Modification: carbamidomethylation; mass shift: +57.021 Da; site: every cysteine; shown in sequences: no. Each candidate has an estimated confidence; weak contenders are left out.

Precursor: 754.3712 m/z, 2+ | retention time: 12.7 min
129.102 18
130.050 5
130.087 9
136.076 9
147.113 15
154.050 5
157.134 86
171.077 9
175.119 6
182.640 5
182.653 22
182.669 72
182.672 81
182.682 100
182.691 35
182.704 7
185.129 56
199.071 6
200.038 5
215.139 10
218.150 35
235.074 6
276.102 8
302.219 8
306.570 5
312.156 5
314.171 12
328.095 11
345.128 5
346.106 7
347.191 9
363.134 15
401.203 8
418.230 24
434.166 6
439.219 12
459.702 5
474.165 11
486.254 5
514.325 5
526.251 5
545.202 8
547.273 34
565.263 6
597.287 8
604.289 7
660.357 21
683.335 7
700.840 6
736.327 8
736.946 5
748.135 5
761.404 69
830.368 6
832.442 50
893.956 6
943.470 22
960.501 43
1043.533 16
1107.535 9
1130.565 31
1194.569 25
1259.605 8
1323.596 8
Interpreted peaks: no assignments
Plausible peptides: no reliable match
Measured neutral mass: 1506.728 Da

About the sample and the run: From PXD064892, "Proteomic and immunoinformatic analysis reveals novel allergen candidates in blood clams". For digestion, trypsin was used. Source instrument: Orbitrap Exploris 240.